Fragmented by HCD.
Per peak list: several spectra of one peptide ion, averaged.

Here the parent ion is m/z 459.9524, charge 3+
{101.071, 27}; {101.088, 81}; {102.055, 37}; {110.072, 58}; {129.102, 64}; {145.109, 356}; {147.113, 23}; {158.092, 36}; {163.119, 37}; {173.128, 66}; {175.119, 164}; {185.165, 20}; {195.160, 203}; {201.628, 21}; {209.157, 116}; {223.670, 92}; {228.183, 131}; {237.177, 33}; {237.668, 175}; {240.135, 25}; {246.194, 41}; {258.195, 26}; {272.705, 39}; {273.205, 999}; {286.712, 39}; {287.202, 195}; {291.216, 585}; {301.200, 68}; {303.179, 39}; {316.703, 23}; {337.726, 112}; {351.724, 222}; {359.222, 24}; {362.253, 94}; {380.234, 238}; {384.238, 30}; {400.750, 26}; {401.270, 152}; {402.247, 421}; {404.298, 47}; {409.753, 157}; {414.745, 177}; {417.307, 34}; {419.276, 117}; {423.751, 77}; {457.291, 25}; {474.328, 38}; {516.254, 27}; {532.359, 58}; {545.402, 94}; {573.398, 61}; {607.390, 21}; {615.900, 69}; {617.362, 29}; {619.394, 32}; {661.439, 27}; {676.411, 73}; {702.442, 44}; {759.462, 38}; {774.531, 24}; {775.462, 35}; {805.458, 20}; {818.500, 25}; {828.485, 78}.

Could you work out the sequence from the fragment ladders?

The 3+ precursor at m/z 459.9524 corresponds to a neutral mass of 1376.835 Da.

y ladder as read from the C-terminus, with water plus a proton (19.018) as the base:
y1 291.216: +272.198 = K(+144.10)
y2 419.276: +128.060 = Q
y3 532.359: +113.083 = L/I
y4 619.394: +87.035 = S
y5 676.411: +57.017 = G
y6 805.458: +129.047 = E
From the last y ion up to MH+: 572.38 = a gap that could be K(+144.10) + R, after taking off the terminal +144.10

Here is the b series, read from the N-terminus and starting from a proton (1.007):
b1 417.307: +416.300 = K(+144.10) with the terminal +144.10
b2 474.328: +57.021 = G
b3 573.398: +99.070 = V
b4 702.442: +129.044 = E
b5 759.462: +57.020 = G

The spectrum is assigned to (itraq4)-K(itraq4)GVEGSLQK(itraq4), calculated mass 1376.835 Da. Telling L from I takes more than these masses.

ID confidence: 99%
Fragment ions: immonium Q at 101.071 | immonium E at 102.055 | whole tag at 145.109 | y2-NH3²⁺ at 201.628 | b1²⁺ at 209.157 | b2²⁺ at 237.668 | y1-H2O at 273.205 | b3²⁺ at 287.202 | y1 at 291.216 | b4²⁺ at 351.724 | b5²⁺ at 380.234 | y2-H2O at 401.270 | y2-NH3 at 402.247 | b6-H2O²⁺ at 414.745 | b1 at 417.307 | y2 at 419.276 | b6²⁺ at 423.751 | b2 at 474.328 | y3 at 532.359 | a3 at 545.402 | b3 at 573.398 | y4 at 619.394 | y5 at 676.411 | b4 at 702.442 | b5 at 759.462 | y6 at 805.458 | b6-H2O at 828.485